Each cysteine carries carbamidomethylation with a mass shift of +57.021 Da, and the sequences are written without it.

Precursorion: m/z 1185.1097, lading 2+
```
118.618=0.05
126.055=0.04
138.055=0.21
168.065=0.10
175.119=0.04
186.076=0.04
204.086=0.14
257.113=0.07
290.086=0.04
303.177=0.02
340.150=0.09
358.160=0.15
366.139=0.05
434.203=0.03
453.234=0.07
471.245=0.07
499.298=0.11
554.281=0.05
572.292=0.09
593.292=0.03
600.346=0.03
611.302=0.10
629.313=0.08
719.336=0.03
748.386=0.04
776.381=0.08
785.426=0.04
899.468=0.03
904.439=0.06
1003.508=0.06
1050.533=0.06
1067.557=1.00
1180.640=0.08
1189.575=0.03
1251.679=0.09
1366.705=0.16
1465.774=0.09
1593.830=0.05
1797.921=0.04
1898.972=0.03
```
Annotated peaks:
* 1067.557 = y10
* 1366.705 = y13
* 358.160 = b3
* 499.298 = y4
* 611.302 = b6-H2O
* 1465.774 = y14
* 340.150 = b3-H2O
* 572.292 = b5
* 1251.679 = y12
* 1180.640 = y11
* 776.381 = b7
* 629.313 = b6
* 471.245 = b4
* 257.113 = b2
* 453.234 = b4-H2O
* 904.439 = b8
* 1003.508 = b9
* 1050.533 = y10-NH3
* 1593.830 = y15
* 554.281 = b5-H2O
* 175.119 = y1
* 1797.921 = y17
* 785.426 = y7
* 748.386 = a7
* 434.203 = TGFQ internal
* 1898.972 = y18
* 899.468 = y8
* 600.346 = y5
* 1189.575 = b11
* 303.177 = y2
Best match: (+26.02)-TETITGFQVDAIPANGQTPVQR
How sure: 0.85
Close rivals: something unlisted (prob. 0.15)
PTMs: an acetaldehyde adduct on the N-terminus
Explained intensity: 80%
Bond coverage: 17 of 21
Protein: Fibronectin (Fn1, P11276)
Precursor neutral mass: 2368.205 Da
Order not shown by the fragments: T1-E2, P13-A14, G16-Q17, P19-V20

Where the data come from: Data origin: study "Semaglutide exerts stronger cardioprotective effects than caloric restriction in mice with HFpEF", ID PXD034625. The sample was prepared from Mus musculus. Recorded for this sample: material: blood plasma. The protease used was trypsin. Frag. method: HCD.